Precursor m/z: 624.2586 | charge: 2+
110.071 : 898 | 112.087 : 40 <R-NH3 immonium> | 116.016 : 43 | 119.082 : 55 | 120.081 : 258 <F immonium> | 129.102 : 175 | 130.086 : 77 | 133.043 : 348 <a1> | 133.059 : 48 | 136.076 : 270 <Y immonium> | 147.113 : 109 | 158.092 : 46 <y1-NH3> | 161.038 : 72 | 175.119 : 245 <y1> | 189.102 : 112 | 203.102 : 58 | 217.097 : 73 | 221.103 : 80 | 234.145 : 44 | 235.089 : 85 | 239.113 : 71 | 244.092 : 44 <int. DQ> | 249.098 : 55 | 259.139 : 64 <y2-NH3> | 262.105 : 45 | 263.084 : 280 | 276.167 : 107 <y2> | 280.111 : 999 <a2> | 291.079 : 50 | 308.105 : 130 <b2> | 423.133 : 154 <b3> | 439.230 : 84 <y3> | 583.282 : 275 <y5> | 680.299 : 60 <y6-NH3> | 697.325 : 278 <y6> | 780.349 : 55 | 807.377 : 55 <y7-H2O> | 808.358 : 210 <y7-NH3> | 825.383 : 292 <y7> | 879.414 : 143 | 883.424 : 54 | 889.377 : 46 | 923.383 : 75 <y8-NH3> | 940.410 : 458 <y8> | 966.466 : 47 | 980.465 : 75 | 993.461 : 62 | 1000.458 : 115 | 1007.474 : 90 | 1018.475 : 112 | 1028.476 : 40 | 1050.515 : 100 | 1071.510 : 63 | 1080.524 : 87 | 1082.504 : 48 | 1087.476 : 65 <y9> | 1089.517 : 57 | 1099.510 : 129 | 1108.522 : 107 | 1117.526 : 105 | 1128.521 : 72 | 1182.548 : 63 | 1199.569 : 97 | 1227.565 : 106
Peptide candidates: {"C(+57.02)FDQNGSYTR": "very strong, 99%"}
PTMs: carbamidomethylation on C1
Molecular formula: C51H74N16O19S
Monoisotopic mass: 1246.5037 Da
Matched intensity: 51%
Bond coverage: 8 of 9
Neutral mass: 1246.503 Da
Stretches of unproven order: G6-S7

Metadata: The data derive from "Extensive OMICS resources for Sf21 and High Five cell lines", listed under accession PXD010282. Species in the dataset: Spodoptera frugiperda and Trichoplusia ni. Experimental condition: strain: Sf21; material: cells; extract: tryptic peptides, high pH reversed-phase prefractionated; method: MaxQuant Andromeda peak list, HCD FTMS. The digestion used trypsin. These are deconvoluted peaks, so an ion of higher charge, the precursor included, can appear at its 1+ m/z.